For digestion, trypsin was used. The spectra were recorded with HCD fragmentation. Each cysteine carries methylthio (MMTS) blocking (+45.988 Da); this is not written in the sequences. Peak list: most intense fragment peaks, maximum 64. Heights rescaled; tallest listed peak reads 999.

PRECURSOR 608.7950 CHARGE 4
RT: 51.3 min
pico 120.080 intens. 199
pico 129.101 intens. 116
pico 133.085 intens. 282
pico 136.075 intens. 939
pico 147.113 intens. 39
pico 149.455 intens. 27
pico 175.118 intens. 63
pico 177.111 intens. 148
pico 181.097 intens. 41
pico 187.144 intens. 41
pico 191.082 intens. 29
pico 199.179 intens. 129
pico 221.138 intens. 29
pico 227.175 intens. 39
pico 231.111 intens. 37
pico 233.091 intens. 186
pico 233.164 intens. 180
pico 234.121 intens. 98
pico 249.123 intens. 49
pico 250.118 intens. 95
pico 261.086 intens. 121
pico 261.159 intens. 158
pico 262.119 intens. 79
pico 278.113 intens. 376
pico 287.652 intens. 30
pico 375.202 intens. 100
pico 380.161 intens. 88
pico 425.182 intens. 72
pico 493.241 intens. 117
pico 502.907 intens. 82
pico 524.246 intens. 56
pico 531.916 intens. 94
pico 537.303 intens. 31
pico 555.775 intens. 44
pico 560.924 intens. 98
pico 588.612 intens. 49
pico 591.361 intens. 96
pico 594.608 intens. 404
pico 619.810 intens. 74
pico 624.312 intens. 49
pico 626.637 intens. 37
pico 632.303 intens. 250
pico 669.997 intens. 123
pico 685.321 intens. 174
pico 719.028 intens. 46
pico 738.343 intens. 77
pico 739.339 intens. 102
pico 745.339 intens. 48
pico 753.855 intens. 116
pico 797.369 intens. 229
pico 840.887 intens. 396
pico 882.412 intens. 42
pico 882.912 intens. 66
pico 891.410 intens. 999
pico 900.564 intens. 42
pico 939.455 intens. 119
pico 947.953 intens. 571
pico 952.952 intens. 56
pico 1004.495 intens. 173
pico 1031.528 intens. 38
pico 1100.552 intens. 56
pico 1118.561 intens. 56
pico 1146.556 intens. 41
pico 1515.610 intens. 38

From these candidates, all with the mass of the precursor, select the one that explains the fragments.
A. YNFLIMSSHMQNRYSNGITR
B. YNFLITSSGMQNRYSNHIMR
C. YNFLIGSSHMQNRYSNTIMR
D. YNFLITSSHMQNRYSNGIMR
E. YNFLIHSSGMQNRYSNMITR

The answer is D, YNFLITSSHMQNRYSNGIMR. Compare the matched b and y ions: 10 for A, 16 for B, 10 for C, 19 for D and 10 for E.

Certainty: almost certain
Peak labels:
120.080: Imm-F
136.075: Imm-Y
175.118: y1
199.179: LI-CO internal
227.175: LI internal
233.164: FL-CO internal
234.121: NF-CO internal
250.118: a2
261.086: b2-NH3
261.159: FL internal
262.119: NF internal
278.113: b2
375.202: NFL internal
425.182: b3
502.907: y12^3
531.916: y13^3
555.775: y9^2
560.924: y14^3
594.608: y15^3
619.810: y10^2
632.303: y16^3
669.997: y17^3
685.321: y11^2
719.028: y18^3
745.339: y12-NH3^2
753.855: y12^2
797.369: y13^2
840.887: y14^2
882.412: y15-H2O^2
882.912: y15-H2O^2 13C
891.410: y15^2
947.953: y16^2
1004.495: y17^2